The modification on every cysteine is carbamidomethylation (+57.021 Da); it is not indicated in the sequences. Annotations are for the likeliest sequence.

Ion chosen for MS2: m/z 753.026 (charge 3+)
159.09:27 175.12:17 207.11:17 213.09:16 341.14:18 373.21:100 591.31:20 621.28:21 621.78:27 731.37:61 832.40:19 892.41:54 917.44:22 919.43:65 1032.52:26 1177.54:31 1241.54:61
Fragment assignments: 373.21 = y3 +PEK; 591.31 = y5 +AF; 1241.54 = y10; 621.28 = y10(2+); 731.37 = b7; 1177.54 = y10-CH4SO; 341.14 = internal PDQ; 159.09 = imm(W); 621.78 = y10(2+) iso1
Suggested sequence: GIKVM[Oxidation]ADWVPDQM[Oxidation]YAFPEK, probability 0.90
Chemical formula: C103H153N23O30S2; Bonds covered: 4 of 18

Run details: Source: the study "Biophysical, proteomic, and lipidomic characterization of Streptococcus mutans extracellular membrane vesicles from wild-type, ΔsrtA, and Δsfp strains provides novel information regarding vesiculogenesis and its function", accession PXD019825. Sample origin: Streptococcus mutans serotype C. Conditions of this sample: material: cytoplasmic membrane; medium: Terleckyj defined medium; genotype: sfp deletion. The protease here was trypsin. Spectra were acquired on Q Exactive HF.